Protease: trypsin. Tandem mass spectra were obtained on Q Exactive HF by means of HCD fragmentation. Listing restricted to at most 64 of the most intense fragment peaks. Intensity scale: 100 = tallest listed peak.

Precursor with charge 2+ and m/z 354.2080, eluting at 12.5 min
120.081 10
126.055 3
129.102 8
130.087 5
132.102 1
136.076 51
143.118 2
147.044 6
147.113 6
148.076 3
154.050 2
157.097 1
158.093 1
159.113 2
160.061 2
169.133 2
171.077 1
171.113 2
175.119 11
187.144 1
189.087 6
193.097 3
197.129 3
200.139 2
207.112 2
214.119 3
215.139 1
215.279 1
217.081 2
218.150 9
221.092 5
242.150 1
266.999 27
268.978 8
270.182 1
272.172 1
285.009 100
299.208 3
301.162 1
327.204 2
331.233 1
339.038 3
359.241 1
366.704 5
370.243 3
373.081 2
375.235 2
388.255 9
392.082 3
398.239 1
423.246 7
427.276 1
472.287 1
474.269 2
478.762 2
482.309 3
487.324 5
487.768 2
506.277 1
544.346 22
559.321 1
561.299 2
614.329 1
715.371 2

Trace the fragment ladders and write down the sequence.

Precursor m/z = 354.2080, charge = 2+, neutral mass = 706.401 Da.

Series: y; read from: C-terminus; start: water plus a proton (19.018):
y1 147.113: +128.095 = K
y2 218.150: +71.037 = A
y3 331.233: +113.083 = L/I
y4 388.255: +57.022 = G
y5 487.324: +99.069 = V
y6 544.346: +57.022 = G
The last y ion falls 163.06 short of MH+, which corresponds to Y

b ladder (N-terminus first), start = proton (1.007):
b2 221.092: +220.085 = maybe G + Y; order not shown
b 561.299: +340.207 = a gap of unknown composition
From the last b ion to the whole peptide (MH+, less water): 128.10 = K

The spectrum is assigned to YGVGLAK, calculated mass 706.401 Da. The ladders do not distinguish L from I.

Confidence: near certain
Peak labels:
136.076,Y immonium
544.346,y6
218.150,y2
388.255,y4
129.102,y1-H2O
147.113,y1
221.092,b2
487.324,y5
130.087,y1-NH3
370.243,y4-H2O
193.097,a2
214.119,int. GVG
561.299,b6
327.204,int. GVGL
200.139,y2-H2O
242.150,int. GLA
270.182,int. VGL
331.233,y3